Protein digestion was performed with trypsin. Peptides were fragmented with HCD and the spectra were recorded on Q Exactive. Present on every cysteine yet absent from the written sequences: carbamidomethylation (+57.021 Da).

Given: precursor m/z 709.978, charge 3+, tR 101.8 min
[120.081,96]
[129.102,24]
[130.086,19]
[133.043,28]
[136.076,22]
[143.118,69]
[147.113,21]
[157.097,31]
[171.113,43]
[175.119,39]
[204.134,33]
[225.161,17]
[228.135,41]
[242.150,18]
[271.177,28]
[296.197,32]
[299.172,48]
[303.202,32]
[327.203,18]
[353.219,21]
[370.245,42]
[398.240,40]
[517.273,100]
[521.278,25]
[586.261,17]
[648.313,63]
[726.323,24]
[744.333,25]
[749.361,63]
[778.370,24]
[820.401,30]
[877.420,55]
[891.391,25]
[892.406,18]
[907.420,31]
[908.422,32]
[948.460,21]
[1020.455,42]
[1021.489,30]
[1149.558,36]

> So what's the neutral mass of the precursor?
2126.912 Da; that is (m/z − 1.00728) times 3.

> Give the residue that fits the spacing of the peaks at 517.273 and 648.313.
The observed gap, 131.040, agrees with the residue mass of methionine (M), 131.040.

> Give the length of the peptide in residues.
A total of 20 residues.

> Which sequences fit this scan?
DSFVHSAFECAGATMGGVER
Posterior probability: 99%
Alternative assignments: none

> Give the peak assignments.
Imm-F 120.081
GV-CO internal 129.102
Imm-C(cam) 133.043
GV internal 157.097
y1 175.119
y5 517.273
b5 586.261
y6 648.313
b7-H2O 726.323
b7 744.333
y7 749.361
y8 820.401
y9 877.420
b8 891.391
y10 948.460

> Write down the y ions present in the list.
y1, y5, y6, y7, y8, y9 and y10.

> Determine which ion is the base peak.
That peak, m/z 517.273, is y5: the last 5 residues (GGVER), charge 1+.

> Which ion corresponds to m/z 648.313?
m/z 648.313 corresponds to y6, i.e. the last 6 residues (MGGVER), charge 1+.

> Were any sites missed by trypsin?
No missed cleavages.